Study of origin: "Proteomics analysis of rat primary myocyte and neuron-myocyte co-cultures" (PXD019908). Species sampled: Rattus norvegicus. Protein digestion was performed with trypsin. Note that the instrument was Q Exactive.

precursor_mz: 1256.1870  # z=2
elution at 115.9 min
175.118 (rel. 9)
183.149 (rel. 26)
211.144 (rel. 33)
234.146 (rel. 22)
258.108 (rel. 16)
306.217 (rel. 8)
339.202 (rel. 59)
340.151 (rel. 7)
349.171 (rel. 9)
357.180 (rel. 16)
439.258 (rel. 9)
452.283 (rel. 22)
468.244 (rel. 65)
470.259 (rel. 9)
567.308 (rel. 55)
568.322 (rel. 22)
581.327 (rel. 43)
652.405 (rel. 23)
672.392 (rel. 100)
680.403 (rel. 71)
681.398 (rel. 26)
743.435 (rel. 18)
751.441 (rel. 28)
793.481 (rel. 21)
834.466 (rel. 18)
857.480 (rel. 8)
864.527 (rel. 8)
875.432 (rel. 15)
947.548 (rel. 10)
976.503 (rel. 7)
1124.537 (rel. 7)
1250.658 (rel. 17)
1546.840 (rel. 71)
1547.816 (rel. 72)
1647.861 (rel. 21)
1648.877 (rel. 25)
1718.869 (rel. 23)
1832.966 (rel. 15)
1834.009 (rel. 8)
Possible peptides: {"IPLQEVLATPSLSASFNAPLLDSK": 0.99}
Mods: none | Formula: C114H187N27O36 | Precursor error: -1.5 ppm | Share of listed intensity explained: 71% | Backbone bonds with an ion: 12 of 23 | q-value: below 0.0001 | From protein: Dysferlin (Dysf, A0A0G2K7B6) | Precursor neutral mass: 2510.359 Da | Order not shown by the fragments: I1-P2, L3-Q4, P10-F16, P19-L21, S23-K24
Peaks accounted for: y6 (672.392), y15 (1546.840), b6 (680.403), PLQE internal (468.244), PLQ internal (339.202), b5 (581.327), b2 (211.144), a2 (183.149), y16 13C (1648.877), a6 (652.405), y17 (1718.869), b4 (452.283), y2 (234.146), b7 (793.481), y16 (1647.861), y7 (743.435), QEV internal (357.180), QE internal (258.108), b9-H2O (947.548), PLLD internal (439.258), y3 (349.171), LQEV internal (470.259), b3-H2O (306.217), b8 (864.527), y8 (857.480)